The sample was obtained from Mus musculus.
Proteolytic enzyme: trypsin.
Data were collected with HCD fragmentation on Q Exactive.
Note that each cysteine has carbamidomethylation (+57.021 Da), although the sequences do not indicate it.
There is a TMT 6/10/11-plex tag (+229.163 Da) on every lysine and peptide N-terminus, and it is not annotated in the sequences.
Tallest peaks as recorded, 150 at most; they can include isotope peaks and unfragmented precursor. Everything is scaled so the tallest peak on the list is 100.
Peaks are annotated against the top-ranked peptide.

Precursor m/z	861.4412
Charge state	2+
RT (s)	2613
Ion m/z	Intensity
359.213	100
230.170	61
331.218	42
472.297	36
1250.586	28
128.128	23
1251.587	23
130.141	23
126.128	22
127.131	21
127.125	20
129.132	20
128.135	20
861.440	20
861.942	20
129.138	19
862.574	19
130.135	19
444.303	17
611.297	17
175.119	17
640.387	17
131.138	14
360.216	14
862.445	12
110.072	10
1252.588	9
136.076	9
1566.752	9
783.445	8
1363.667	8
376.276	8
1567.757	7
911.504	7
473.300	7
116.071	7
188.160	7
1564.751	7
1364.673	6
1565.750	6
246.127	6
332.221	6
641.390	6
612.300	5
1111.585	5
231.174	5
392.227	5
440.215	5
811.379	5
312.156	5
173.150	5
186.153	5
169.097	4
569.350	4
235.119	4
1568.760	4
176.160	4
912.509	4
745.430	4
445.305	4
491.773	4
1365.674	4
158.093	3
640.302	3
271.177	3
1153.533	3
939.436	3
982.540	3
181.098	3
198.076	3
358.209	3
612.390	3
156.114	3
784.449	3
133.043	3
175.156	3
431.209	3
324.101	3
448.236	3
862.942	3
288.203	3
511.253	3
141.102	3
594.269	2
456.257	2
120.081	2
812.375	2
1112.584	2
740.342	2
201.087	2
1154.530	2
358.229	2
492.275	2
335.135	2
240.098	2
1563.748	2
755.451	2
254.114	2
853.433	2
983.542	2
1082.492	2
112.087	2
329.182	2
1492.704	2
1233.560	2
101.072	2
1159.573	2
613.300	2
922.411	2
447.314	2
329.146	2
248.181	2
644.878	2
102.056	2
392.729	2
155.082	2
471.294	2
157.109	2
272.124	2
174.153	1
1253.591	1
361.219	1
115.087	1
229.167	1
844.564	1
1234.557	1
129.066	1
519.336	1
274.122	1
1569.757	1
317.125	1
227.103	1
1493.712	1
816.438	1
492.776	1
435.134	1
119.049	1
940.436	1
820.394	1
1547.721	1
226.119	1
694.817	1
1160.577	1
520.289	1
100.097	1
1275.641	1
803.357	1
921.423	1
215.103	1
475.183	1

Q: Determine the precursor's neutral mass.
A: Neutral mass: 1720.868 Da; formula: (m/z − 1.00728) × 2.

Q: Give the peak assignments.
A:
175.12 → y1
288.20 → y2
448.24 → y3
611.30 → y4
740.34 → y5
811.38 → y6
939.44 → y7
1082.49 → y8
1153.53 → y9
1250.59 → y10
1363.67 → y11
359.21 → b1
472.30 → b2
569.35 → b3
640.39 → b4
783.45 → b5
911.50 → b6
982.54 → b7
1111.59 → b8
157.11 → y1-H2O
158.09 → y1-NH3
271.18 → y2-NH3
431.21 → y3-NH3
594.27 → y4-NH3
921.42 → y7-H2O
922.41 → y7-NH3
1233.56 → y10-NH3
331.22 → a1
444.30 → a2
612.39 → a4
755.45 → a5
861.44 → prec^2+
141.10 → int PA-CO
169.10 → int PA
201.09 → int AE
215.10 → int AE[+14.0157]
246.13 → int CI-CO
254.11 → int E[+14.0157]Q-H2O
272.12 → int E[+14.0157]Q
274.12 → int CI
312.16 → int PAE[+14.0157]
324.10 → int YC
329.15 → int QAE
440.22 → int PAE[+14.0157]Q
511.25 → int PAE[+14.0157]QA
101.07 → Q immonium
102.06 → E immonium
112.09 → R-NH3 immonium
133.04 → C(cam) immonium
136.08 → Y immonium
230.17 → intact tag
126.13 → reporter
127.13 → reporter
127.13 → reporter
128.13 → reporter
128.14 → reporter
129.13 → reporter
129.14 → reporter
130.14 → reporter
130.14 → reporter
131.14 → reporter
231.17 → intact tag isotope
332.22 → a1 isotope
360.22 → b1 isotope
361.22 → b1 2nd isotope
445.31 → a2 isotope
473.30 → b2 isotope
612.30 → y4 isotope
613.30 → y4 2nd isotope
641.39 → b4 isotope
784.45 → b5 isotope
812.38 → y6 isotope
861.94 → prec^2+ isotope
862.45 → prec^2+ 2nd isotope
862.94 → prec^2+ 3rd isotope
912.51 → b6 isotope
940.44 → y7 isotope
983.54 → b7 isotope
1112.58 → b8 isotope
1154.53 → y9 isotope
1234.56 → y10-NH3 isotope
1251.59 → y10 isotope
1252.59 → y10 2nd isotope
1253.59 → y10 3rd isotope
1364.67 → y11 isotope
1365.67 → y11 2nd isotope

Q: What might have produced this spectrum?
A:
* ELPAE[+14.0157]QAEYCIR (0.90)

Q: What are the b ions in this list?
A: b1, b2, b3, b4, b5, b6, b7 and b8.

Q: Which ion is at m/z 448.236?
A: For m/z 448.236, the assignment is y3: the last 3 residues (CIR), charge 1+.

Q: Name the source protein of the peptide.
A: Alpha-actinin-3 (Actn3, O88990), residues 859 to 870.

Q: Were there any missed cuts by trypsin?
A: Zero.